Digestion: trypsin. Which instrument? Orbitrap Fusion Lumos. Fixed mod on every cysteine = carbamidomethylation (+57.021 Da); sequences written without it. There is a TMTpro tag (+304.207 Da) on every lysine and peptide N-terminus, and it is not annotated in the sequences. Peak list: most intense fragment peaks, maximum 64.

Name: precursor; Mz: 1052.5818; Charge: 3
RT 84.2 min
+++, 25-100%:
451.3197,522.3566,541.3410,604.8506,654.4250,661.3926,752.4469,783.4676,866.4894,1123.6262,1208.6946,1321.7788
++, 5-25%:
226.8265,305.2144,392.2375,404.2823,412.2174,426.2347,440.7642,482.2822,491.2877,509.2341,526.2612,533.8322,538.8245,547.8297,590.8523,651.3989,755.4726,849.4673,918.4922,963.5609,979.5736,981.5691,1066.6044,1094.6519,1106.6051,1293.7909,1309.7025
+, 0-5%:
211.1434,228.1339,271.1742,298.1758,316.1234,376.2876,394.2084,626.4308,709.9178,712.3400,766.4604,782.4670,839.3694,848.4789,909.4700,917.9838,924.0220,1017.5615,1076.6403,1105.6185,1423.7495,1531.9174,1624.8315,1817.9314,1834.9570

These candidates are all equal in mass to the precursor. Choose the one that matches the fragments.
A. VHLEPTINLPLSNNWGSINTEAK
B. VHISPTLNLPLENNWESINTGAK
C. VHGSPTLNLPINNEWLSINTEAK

Candidate A. Matched b and y ions: 32 for A, 10 for B and 11 for C.

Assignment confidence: 0.99
Labelled peaks: y(1) at 451.3197, y(2) at 522.3566, y(3) at 651.3989, y(4) at 752.4469, y(5) at 866.4894, y(6) at 979.5736, y(7) at 1066.6044, y(8) at 1123.6262, y(9) at 1309.7025, y(10) at 1423.7495, y(12) at 1624.8315, y(14) at 1834.9570, y(14)(2+) at 917.9838, b(1) at 404.2823, b(2) at 541.3410, b(2)(2+) at 271.1742, b(3) at 654.4250, b(4) at 783.4676, b(4)(2+) at 392.2375, b(5)(2+) at 440.7642, b(6) at 981.5691, b(6)(2+) at 491.2877, b(7) at 1094.6519, b(7)(2+) at 547.8297, b(8) at 1208.6946, b(8)(2+) at 604.8506, b(9) at 1321.7788, b(9)(2+) at 661.3926, b(10)(2+) at 709.9178, b(11) at 1531.9174, b(11)(2+) at 766.4604, b(14)(2+) at 924.0220, y(5)-18 at 848.4789, y(5)-17 at 849.4673, y(8)-18 at 1105.6185, y(8)-17 at 1106.6051, y(14)-17 at 1817.9314, y(14)-17(2+) at 909.4700, b(6)-18 at 963.5609, b(6)-18(2+) at 482.2822, b(7)-18 at 1076.6403, b(7)-18(2+) at 538.8245, a(1) at 376.2876, a(3) at 626.4308, a(4) at 755.4726, a(9) at 1293.7909, internal LP at 211.1434, internal IN at 228.1339, internal PLS at 298.1758, internal SNN at 316.1234, internal PLSN at 412.2174, internal PTIN at 426.2347, internal PLSNN at 526.2612, internal PLSNNW at 712.3400, intact tag at 305.2144, y(14)(2+)+i at 918.4922